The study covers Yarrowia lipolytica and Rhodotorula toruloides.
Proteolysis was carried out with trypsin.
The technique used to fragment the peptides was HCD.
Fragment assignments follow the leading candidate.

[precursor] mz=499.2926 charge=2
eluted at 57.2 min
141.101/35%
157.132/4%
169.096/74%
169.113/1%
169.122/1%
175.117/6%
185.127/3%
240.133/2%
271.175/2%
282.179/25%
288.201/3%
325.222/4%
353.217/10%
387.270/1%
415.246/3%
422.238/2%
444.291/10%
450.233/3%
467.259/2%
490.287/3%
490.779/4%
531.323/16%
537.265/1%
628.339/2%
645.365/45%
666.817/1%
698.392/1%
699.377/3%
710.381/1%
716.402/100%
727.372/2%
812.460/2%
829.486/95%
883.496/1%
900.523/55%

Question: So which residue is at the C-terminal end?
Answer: Arginine, written R.

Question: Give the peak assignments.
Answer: 175.117 y1 | 288.201 y2 | 387.270 y3 | 444.291 y4 | 531.323 y5 | 645.365 y6 | 716.402 y7 | 829.486 y8 | 415.246 y8 2+ | 900.523 y9 | 169.096 b2 | 282.179 b3 | 353.217 b4 | 467.259 b5 | 710.381 b8 | 271.175 y2-NH3 | 628.339 y6-NH3 | 698.392 y7-H2O | 699.377 y7-NH3 | 812.460 y8-NH3 | 883.496 y9-NH3 | 450.233 b5-NH3 | 537.265 b6-NH3 | 141.101 a2 | 325.222 a4 | 490.287 precursor-H2O 2+ | 490.779 precursor-NH3 2+ | 157.132 internal AI-CO | 185.127 internal AI

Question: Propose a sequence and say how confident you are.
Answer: PAIANSGVLR
Conf.: confident

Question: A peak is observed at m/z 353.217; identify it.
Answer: At m/z 353.217: b4, corresponding to the first 4 residues (PAIA), charge 1+.

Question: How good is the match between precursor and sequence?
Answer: The error is -1.0 ppm, given a calculated m/z of 499.2931.

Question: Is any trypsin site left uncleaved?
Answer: It has none.

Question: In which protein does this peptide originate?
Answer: Xylose reductase (FGENESH: predicted gene_11.74, A0A0K3CLY8, Rhodotorula toruloides), residues 61 to 70 (not unique: other genes encoding it, 1).